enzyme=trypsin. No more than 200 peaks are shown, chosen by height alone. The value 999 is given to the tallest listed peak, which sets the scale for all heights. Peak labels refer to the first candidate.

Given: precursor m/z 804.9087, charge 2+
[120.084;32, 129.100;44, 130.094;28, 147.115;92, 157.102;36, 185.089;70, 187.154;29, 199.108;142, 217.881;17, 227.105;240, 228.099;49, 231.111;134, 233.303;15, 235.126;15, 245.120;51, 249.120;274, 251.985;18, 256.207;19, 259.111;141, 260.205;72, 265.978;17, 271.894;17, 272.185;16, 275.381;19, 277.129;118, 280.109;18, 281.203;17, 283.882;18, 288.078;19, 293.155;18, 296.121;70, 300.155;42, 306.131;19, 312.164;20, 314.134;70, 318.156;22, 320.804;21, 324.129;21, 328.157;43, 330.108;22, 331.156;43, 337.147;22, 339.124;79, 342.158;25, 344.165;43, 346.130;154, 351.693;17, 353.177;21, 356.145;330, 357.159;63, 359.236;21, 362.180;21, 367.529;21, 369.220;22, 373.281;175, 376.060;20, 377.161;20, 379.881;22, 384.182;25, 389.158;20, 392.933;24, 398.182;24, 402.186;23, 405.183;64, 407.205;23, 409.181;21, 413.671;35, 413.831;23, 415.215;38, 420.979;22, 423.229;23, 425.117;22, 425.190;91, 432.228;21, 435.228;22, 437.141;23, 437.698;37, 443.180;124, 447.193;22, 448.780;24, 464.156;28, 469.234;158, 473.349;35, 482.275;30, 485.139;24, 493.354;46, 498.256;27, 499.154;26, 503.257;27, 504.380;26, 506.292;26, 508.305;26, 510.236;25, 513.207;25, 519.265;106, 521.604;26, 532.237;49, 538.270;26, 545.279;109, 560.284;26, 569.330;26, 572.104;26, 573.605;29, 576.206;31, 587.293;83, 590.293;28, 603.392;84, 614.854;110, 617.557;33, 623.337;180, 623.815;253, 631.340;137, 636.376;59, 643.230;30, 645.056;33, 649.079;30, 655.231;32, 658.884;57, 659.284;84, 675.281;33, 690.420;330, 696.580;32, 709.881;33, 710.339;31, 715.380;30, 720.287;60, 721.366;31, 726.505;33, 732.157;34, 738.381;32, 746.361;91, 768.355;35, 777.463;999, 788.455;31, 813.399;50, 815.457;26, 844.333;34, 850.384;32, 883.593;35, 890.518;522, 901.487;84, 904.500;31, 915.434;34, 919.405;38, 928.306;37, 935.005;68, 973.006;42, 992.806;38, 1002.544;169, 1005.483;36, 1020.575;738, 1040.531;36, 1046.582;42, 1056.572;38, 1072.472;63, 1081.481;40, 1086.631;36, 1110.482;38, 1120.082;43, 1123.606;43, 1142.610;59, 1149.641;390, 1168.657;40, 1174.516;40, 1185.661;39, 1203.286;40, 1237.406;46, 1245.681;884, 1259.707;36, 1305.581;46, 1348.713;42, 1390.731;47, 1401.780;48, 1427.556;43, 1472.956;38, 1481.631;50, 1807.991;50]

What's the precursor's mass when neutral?
1607.803 Da, i.e. (m/z − 1.00728) × 2.

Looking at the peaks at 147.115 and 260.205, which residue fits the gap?
The spacing comes out at 113.090. That corresponds to leucine or isoleucine (L/I), residue mass 113.084.

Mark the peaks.
y1 +K 147.12 | y2 +I 260.21 | y3 +L 373.28 | y5 +MV 603.39 | y6 +S 690.42 | y7 +S 777.46 | y8 +I 890.52 | y11 +PEE 1245.68 | y11++ 623.34 | b2 +EF 277.13 | b8 919.41 | y1-H2O 129.10 | y9-NH3 1002.54 | y11-NH3++ 614.85 | b2-H2O 259.11 | b3-H2O 346.13 | b4-H2O 443.18 | a2 249.12 | int(SP-CO) 157.10 | int(SP) 185.09 | int(PE-CO) 199.11 | int(PE) 227.11 | int(SPE-H2O) 296.12 | int(SPE) 314.13 | int(PEE) 356.15 | int(SSMV) 405.18 | int(PEEI) 469.23

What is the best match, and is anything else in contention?
EFSPEEISSMVLIK (confidence 99%)

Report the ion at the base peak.
m/z 777.463 is assigned as y7, that is, the last 7 residues (SSMVLIK), charge 1+.

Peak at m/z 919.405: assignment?
What appears at m/z 919.405 is b8, namely the first 8 residues (EFSPEEIS), charge 1+.

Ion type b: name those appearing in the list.
b2 and b8.